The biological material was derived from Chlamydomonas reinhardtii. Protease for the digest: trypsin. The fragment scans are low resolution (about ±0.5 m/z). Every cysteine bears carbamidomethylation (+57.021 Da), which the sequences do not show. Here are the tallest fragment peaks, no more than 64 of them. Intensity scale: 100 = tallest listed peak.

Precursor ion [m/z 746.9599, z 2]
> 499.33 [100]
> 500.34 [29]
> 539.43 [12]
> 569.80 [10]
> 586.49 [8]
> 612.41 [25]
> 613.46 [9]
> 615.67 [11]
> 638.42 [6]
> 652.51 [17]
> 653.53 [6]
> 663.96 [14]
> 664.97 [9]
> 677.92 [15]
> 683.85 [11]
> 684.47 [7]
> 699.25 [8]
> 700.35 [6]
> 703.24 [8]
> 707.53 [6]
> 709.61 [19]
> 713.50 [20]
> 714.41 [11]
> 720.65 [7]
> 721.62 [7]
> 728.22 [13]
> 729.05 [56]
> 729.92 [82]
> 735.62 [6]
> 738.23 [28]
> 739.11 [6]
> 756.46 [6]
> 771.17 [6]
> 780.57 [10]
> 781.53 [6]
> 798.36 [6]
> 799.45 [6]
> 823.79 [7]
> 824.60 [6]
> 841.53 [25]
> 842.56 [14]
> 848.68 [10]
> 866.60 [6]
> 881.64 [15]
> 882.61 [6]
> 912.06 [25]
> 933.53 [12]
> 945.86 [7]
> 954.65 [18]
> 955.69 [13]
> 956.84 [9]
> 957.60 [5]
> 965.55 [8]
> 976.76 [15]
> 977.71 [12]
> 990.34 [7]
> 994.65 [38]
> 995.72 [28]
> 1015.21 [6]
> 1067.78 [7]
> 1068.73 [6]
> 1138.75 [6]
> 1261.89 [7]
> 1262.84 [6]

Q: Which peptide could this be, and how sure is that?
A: LQLALLQTLPGLGR
Confidence in the match: very strong
Next best: none close

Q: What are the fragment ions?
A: y5 499.33 | y6 612.41 | y7 713.50 | y8 841.53 | y9 954.65 | y10 1067.78 | y11 1138.75 | b5 539.43 | b6 652.51 | b7 780.57 | b8 881.64 | b9 994.65 | b12 1261.89 | b9-H2O 976.76 | precursor-H2O 2+ 738.23 | y5 13C 500.34 | y6 13C 613.46 | b6 13C 653.53 | y7 13C 714.41 | y8 13C 842.56 | b8 13C 882.61 | y9 13C 955.69 | b9-H2O 13C 977.71 | b9 13C 995.72 | b12 13C 1262.84